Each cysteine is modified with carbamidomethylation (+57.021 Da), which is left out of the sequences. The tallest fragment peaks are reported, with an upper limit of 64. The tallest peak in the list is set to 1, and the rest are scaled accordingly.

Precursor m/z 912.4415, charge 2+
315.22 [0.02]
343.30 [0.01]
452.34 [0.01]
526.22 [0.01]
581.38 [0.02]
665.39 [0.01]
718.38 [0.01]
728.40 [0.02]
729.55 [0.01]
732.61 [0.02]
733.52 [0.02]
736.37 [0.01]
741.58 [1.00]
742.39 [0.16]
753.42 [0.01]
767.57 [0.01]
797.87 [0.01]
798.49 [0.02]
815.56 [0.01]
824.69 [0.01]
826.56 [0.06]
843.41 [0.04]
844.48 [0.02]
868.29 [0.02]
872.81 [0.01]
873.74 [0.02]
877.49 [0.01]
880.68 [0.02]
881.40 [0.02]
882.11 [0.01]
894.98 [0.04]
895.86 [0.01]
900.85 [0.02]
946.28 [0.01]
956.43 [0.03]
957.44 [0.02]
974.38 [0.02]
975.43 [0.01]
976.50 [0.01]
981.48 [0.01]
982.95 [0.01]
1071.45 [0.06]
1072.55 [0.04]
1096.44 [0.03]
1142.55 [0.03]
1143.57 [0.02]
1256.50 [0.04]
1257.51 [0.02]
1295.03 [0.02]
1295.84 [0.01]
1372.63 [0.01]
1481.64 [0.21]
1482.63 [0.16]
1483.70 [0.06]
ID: TAGLPQNADIDFESFAK (secure)
Theoretical neutral mass: 1822.8737 Da
Mass error: -2.9 ppm
Matched intensity: 72%
Fragment annotation:
ion	m/z
y6	728.40
y7	843.41
y8	956.43
y9	1071.45
y10	1142.55
y11	1256.50
y13	1481.64
y13^2+	741.58
y15^2+	826.56
b10	981.48
b11	1096.44
b13	1372.63
a4	315.22
y6 13C	729.55
y7 13C	844.48
y8 13C	957.44
y9 13C	1072.55
y10 13C	1143.57
y11 13C	1257.51
y13 13C	1482.63

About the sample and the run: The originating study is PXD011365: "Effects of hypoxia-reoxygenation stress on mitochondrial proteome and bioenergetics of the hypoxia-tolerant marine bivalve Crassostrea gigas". The biological source of the sample is Magallana gigas. The sample: material: gill mitochondria; extract: phosphoprotein-enriched mitochondrial proteins. Proteins were proteolysed with trypsin. Fragmentation technique: CID. Fragments were measured at unit resolution, so match them within 0.5 m/z.